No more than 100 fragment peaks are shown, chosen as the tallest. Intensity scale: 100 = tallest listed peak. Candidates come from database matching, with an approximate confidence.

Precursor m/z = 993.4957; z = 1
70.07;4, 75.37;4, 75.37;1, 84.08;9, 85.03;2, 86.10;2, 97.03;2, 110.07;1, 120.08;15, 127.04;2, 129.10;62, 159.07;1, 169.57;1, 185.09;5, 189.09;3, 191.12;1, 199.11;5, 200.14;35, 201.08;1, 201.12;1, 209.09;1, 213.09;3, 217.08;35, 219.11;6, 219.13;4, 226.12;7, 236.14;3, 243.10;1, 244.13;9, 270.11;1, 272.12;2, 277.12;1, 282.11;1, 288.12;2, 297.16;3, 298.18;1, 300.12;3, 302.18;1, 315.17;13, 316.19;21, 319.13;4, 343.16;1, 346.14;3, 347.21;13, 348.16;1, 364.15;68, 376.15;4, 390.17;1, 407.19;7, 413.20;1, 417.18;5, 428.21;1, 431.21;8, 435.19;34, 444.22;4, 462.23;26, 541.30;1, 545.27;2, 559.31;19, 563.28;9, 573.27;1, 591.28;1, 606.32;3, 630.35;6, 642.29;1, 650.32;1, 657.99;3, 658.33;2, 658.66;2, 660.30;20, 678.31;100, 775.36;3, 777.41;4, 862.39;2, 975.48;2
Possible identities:
1. SEFAKDPSL | high, 99%
Mods: none
Matched intensity: 79%
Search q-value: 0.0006
From protein: Protein regulator of cytokinesis 1 (PRC1, O43663)
Measured neutral mass: 992.488 Da
Order taken from the database: S1-E2
Annotation: 678.31 [b6]; 364.15 [b3]; 217.08 [b2]; 200.14 [internal AK]; 435.19 [b4]; 462.23 [internal FAKD]; 316.19 [y3]; 660.30 [b6-H2O]; 559.31 [y5]; 120.08 [Imm-F]; 315.17 [internal AKD]; 347.21 [internal FAK]; 84.08 [Imm-K-NH3]; 563.28 [b5]; 244.13 [internal KD]; 431.21 [y4]; 407.19 [a4]; 630.35 [y6]; 219.11 [internal FA]; 185.09 [internal PS]; 417.18 [b4-H2O]; 777.41 [y7]; 219.13 [y2]; 70.07 [Imm-P]; 189.09 [a2]; 213.09 [internal DP]; 300.12 [internal DPS]; 775.36 [b7]; 862.39 [b8]; 86.10 [Imm-L/I]; 545.27 [b5-H2O]; 975.48 [prec-H2O]; 428.21 [internal KDPS]; 191.12 [internal FA-CO]; 541.30 [y5-H2O]; 201.12 [y2-H2O]; 282.11 [internal DPS-H2O]; 413.20 [y4-H2O]; 298.18 [y3-H2O]; 348.16 [internal EFA]; 650.32 [a6]; 277.12 [internal EF]

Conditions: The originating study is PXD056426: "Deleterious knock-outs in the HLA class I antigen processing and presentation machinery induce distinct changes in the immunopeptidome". The sample is from Homo sapiens. Sample details: strain: HAP1; material: cultured cells; extract: HLA class I immunopeptides (W6/32 immunoprecipitation). Protease treatment was omitted before the peptides were measured. The mass spectrometer used was Q Exactive HF, with HCD as the fragmentation method.